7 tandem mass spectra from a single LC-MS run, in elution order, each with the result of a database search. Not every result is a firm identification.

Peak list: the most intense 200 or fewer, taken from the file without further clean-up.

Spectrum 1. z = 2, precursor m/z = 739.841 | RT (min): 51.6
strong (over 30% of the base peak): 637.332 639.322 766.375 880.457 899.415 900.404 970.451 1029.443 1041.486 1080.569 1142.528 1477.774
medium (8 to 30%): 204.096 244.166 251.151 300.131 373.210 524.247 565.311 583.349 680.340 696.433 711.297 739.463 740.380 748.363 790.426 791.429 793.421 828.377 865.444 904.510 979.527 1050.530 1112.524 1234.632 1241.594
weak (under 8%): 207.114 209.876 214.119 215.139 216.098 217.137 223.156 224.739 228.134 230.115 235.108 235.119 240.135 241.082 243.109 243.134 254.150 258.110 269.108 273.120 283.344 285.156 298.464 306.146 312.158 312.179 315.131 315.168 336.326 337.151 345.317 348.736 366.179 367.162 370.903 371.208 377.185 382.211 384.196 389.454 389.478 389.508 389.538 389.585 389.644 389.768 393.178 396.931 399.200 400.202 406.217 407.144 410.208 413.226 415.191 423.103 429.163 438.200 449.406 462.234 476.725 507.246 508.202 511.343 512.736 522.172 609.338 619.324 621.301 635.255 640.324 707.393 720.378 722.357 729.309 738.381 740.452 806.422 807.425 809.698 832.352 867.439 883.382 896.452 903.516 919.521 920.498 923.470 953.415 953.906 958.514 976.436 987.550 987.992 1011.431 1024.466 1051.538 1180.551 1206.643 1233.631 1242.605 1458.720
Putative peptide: NPDTDSVVAAAAYAN [99%]
Theoretical neutral mass: 1477.6685 Da
Bonds covered: 7 of 14
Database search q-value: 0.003
Fragment annotation: {"204.096": "y2", "214.119": "AAA internal", "285.156": "AAAA internal", "306.146": "AAY internal", "367.162": "y3", "377.185": "AAAY internal", "429.163": "PDTD internal", "438.200": "y4", "711.297": "b7-H2O", "729.309": "b7", "828.377": "b8", "899.415": "b9", "953.415": "b10-NH3", "970.451": "b10", "1024.466": "b11-NH3", "1041.486": "b11", "1112.524": "b12"}

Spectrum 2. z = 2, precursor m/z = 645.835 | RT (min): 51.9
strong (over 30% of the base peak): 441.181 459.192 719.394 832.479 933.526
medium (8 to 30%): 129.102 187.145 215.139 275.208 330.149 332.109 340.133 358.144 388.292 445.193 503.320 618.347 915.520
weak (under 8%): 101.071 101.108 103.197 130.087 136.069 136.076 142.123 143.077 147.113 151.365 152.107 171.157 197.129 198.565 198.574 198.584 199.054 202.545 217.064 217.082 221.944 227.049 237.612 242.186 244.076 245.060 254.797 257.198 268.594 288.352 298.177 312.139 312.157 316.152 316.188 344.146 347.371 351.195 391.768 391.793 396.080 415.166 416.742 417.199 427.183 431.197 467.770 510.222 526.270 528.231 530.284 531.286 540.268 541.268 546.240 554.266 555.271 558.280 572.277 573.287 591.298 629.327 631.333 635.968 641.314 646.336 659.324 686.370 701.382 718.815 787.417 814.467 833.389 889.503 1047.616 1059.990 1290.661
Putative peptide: C[Pyro-carbamidomethyl]TITLTDDLKK [75%]
Fragment annotation: {"101.108": "imm(K)", "129.102": "y1-H2O", "130.087": "y1-NH3", "147.113": "y1", "187.145": "TI-CO internal", "197.129": "TI-H2O internal", "215.139": "TI internal", "217.064": "a2", "217.082": "TD internal", "227.049": "b2-H2O", "242.186": "LK internal", "245.060": "b2", "257.198": "y2-H2O", "275.208": "y2", "298.177": "TIT-H2O internal", "316.188": "TIT internal", "330.149": "a3", "332.109": "TDD internal", "340.133": "b3-H2O", "344.146": "DDL internal", "351.195": "y6-H2O 2+", "358.144": "b3", "388.292": "y3", "416.742": "y7 2+", "431.197": "a4", "441.181": "b4-H2O", "445.193": "LTDD internal", "459.192": "b4", "503.320": "y4", "554.266": "b5-H2O", "555.271": "b5-H2O 13C", "572.277": "b5", "618.347": "y5", "701.382": "y6-H2O", "719.394": "y6", "814.467": "y7-H2O", "832.479": "y7", "915.520": "y8-H2O", "933.526": "y8", "1290.661": "prec"}

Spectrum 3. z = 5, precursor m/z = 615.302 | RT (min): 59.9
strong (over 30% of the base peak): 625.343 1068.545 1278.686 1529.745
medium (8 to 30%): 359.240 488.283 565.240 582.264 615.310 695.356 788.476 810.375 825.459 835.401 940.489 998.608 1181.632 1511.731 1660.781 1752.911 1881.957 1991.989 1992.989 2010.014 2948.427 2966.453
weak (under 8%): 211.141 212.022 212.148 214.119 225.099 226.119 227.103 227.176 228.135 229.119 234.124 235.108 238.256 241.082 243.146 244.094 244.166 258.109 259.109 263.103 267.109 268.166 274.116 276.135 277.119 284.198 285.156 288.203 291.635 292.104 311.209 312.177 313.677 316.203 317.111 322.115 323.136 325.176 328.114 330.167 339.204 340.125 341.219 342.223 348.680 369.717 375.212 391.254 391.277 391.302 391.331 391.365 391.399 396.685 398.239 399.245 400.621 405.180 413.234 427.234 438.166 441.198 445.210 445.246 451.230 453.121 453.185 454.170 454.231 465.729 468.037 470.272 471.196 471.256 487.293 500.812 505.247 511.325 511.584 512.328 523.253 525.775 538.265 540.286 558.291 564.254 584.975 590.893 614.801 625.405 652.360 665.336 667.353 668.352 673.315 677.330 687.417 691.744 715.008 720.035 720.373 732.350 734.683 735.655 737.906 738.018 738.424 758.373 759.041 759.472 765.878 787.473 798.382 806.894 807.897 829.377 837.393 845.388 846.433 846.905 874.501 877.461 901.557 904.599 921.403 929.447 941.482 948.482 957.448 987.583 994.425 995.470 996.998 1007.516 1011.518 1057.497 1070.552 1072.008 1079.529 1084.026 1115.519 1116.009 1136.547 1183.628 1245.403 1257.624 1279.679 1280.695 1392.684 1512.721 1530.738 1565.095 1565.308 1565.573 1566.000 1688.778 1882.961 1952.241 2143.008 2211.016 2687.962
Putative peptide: none found

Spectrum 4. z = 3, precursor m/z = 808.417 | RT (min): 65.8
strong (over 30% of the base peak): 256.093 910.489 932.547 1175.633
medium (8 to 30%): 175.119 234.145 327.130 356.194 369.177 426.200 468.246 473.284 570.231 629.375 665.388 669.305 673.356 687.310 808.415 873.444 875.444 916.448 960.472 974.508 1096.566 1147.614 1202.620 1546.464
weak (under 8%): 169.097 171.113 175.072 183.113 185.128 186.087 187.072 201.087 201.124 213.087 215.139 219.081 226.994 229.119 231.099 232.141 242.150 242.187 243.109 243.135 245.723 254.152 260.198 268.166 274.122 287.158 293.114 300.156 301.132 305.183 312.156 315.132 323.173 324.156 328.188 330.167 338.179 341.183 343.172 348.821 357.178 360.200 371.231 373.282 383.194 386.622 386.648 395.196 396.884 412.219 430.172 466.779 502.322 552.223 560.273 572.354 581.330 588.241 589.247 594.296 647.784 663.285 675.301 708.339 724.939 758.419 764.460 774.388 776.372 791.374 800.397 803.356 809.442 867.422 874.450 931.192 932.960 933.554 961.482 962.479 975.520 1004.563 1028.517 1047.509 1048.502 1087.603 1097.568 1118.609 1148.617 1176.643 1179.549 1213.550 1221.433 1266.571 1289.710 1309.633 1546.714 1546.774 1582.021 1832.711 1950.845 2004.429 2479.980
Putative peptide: EYHSAVLGGQGNLWTEVIYASK as its M+1 isotope [85%]
Theoretical neutral mass: 2421.1965 Da
Bonds covered: 12 of 21
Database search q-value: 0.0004
Fragment annotation: {"234.145": "y2", "293.114": "b2", "305.183": "y3", "430.172": "b3", "468.246": "y4", "570.231": "b5-H2O", "581.330": "y5", "588.241": "b5", "589.247": "b5 13C", "669.305": "b6-H2O", "687.310": "b6", "800.397": "b7", "910.489": "y8", "1096.566": "y9", "1097.568": "y9 13C", "1213.550": "b12"}

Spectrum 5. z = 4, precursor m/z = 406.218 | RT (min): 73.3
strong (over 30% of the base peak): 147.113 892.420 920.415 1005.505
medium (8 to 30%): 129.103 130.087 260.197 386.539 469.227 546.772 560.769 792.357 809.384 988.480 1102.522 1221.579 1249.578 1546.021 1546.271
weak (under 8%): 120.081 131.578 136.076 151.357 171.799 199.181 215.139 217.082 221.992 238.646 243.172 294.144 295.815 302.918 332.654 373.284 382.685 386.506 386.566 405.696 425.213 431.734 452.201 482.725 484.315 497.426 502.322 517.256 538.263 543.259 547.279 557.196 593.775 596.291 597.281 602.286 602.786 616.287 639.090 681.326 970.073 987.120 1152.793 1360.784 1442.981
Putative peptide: GVNLLEQQISEIIK and a calcium ion in place of two protons (+37.947 Da), position not fixed by the fragments [40%]
Fragment annotation: {"129.103": "a2", "130.087": "y1-NH3", "147.113": "y1", "217.082": "SE internal", "243.172": "y2-NH3", "260.197": "y2", "373.284": "y3", "484.315": "y4-H2O", "502.322": "y4", "792.357": "b7", "892.420": "a8", "920.415": "b8", "1102.522": "b10-H2O", "1221.579": "a11", "1249.578": "b11"}

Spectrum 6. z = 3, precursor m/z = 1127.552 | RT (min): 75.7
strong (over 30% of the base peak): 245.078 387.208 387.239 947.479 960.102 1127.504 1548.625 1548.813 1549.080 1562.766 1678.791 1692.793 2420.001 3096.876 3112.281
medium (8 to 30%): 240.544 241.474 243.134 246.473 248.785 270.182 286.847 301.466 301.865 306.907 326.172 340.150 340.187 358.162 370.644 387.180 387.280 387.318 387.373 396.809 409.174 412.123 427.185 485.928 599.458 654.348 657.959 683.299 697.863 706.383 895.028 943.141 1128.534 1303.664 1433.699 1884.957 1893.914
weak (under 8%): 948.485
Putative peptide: EDLNPIEEALAYQSIMQMNQINQEETAKK as its M+2 isotope [55%]
Fragment annotation: {"245.078": "b2", "340.150": "b3-H2O", "358.162": "b3", "947.479": "y8", "948.485": "y8 13C", "1433.699": "y12", "1692.793": "y14"}

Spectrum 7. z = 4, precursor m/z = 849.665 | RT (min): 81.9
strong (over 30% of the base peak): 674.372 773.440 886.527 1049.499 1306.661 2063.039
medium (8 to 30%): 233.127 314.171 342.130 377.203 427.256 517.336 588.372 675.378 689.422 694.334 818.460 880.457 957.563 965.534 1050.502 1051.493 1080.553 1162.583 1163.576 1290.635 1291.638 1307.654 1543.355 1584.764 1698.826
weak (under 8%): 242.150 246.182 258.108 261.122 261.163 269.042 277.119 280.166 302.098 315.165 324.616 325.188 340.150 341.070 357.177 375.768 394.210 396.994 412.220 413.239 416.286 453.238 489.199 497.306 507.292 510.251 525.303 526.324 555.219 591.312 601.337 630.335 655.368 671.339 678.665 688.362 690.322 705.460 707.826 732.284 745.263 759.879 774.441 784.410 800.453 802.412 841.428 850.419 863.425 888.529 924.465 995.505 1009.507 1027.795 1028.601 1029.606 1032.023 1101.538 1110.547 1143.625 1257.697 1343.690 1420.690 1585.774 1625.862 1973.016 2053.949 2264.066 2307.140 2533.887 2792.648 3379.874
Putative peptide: unknown

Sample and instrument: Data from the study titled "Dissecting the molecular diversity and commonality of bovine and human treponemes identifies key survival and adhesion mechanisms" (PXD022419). Sample conditions: organism: Treponema phagedenis; material: cell pellet. Digest: trypsin. The measurements were made on Q Exactive.